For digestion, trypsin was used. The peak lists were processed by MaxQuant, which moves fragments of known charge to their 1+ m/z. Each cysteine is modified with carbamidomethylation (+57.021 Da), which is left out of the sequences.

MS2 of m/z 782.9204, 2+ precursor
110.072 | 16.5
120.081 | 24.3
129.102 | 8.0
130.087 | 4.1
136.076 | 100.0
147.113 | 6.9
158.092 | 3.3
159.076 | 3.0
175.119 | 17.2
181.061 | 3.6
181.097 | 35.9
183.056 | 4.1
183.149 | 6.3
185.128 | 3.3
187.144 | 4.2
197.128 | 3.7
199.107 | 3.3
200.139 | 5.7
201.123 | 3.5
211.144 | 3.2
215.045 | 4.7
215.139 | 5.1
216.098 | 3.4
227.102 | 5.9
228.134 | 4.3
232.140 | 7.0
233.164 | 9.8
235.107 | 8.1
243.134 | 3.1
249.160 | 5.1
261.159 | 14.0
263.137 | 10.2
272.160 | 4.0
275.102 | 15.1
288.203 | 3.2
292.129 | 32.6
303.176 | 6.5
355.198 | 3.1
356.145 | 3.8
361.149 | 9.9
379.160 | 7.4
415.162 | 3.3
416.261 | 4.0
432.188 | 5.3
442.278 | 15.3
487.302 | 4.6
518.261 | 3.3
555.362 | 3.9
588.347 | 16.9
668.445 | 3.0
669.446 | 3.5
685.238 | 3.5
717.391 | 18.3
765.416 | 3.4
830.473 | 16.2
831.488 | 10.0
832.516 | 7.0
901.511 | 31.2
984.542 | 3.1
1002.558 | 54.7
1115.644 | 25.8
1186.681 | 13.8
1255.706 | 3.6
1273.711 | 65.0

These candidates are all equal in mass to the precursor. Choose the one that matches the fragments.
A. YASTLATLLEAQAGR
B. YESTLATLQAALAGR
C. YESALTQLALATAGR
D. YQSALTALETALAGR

D.

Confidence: confident
Fragment ions:
* 136.076 = Y immonium
* 158.092 = y1-NH3
* 159.076 = internal-SA
* 175.119 = y1
* 185.128 = internal-AL
* 187.144 = internal-LT-CO
* 197.128 = internal-LT-H2O
* 215.139 = internal-LT
* 216.098 = internal-QS
* 232.140 = y2
* 243.134 = internal-LE
* 272.160 = internal-SAL
* 275.102 = b2-NH3
* 292.129 = b2
* 303.176 = y3
* 361.149 = b3-H2O
* 379.160 = b3
* 416.261 = y4
* 432.188 = b4-H2O
* 487.302 = y5
* 588.347 = y6
* 717.391 = y7
* 830.473 = y8
* 901.511 = y9
* 984.542 = y10-H2O
* 1002.558 = y10
* 1115.644 = y11
* 1186.681 = y12
* 1255.706 = y13-H2O
* 1273.711 = y13